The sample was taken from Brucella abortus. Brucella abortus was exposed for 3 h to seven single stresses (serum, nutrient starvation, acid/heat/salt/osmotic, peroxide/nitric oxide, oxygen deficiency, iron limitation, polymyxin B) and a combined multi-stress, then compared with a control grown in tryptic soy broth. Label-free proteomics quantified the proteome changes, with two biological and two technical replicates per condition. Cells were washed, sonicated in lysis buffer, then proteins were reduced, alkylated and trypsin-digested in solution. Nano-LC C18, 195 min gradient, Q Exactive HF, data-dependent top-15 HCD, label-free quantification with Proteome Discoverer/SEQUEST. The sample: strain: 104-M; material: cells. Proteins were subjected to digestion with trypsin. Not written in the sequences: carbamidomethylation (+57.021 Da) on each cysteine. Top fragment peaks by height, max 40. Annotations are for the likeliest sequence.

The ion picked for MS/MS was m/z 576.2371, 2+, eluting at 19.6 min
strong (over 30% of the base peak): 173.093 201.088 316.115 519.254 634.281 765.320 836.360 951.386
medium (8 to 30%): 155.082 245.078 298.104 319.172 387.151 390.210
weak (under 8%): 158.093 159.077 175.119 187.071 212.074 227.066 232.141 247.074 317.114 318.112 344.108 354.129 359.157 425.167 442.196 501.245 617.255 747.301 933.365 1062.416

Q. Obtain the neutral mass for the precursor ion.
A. 1150.460 Da, obtained as 2 × (m/z − 1.00728).

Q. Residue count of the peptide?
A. Peptide length = 11 residues.

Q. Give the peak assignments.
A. 175.119 is y1+ +R, 232.141 is y2+ +G, 319.172 is y3+ +S, 390.210 is y4+ +A, 519.254 is y5+ +E, 634.281 is y6+ +D, 765.320 is y7+ +M, 836.360 is y8+ +A, 951.386 is y9+ +D, 201.088 is b2+ +AE, 316.115 is b3+ +D, 387.151 is b4+ +A, 158.093 is y1-NH3+, 501.245 is y5-H2O+, 617.255 is y6-NH3+, 1062.416 is y10-H2O+, 298.104 is b3-H2O+, 173.093 is a2+, 359.157 is a4+, 159.077 is internal AS, 187.071 is internal DA, 227.066 is internal ED-H2O, 245.078 is internal ED, 247.074 is internal MD, 318.112 is internal DAM

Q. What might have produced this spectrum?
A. AEDAMDEASGR (confident)